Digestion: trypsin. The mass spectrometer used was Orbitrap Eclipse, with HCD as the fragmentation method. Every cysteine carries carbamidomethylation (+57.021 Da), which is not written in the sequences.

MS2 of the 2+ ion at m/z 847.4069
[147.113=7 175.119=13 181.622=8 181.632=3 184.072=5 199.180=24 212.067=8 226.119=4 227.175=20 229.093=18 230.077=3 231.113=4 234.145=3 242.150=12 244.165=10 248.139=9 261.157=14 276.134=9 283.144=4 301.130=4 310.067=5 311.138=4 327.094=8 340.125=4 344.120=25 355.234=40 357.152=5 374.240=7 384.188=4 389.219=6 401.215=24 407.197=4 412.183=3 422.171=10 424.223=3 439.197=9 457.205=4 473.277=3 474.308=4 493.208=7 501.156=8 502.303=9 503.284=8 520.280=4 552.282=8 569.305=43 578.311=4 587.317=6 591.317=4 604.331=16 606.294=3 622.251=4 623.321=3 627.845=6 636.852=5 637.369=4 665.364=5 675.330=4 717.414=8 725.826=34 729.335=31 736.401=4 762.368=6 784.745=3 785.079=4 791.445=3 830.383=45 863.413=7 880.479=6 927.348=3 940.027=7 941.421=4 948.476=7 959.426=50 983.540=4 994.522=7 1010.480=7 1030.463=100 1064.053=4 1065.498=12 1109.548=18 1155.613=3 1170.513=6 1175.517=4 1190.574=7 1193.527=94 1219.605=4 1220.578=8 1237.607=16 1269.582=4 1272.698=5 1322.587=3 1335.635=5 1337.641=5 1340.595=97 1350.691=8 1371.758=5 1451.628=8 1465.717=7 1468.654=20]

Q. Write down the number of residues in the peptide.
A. The peptide is 14 residues long.

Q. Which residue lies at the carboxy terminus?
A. Lysine, written K.

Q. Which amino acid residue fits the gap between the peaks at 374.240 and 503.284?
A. The gap amounts to 129.044; the matching residue is glutamate (E) at residue mass 129.043.

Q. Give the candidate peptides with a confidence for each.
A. {"NNDLQDNYLTELNK": "99%"}

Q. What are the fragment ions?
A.
- 147.11: y1
- 261.16: y2
- 374.24: y3
- 503.28: y4
- 604.33: y5
- 717.41: y6
- 880.48: y7
- 994.52: y8
- 1109.55: y9
- 1237.61: y10
- 1350.69: y11
- 1465.72: y12
- 229.09: b2
- 344.12: b3
- 457.21: b4
- 1219.61: y10-H2O
- 1220.58: y10-NH3
- 212.07: b2-NH3
- 327.09: b3-NH3
- 439.20: b4-H2O
Likely also present: LLQFYAETCPAPER/2 at m/z 847.92, with y1 175.12, b2 227.18, b3 355.23, y3 401.22, b4 502.30, y5 569.31, b5 665.36, y6 729.34, b6 736.40, y7 830.38, y8 959.43, y9 1030.46, y10 1193.53, y11 1340.60, y12 1468.65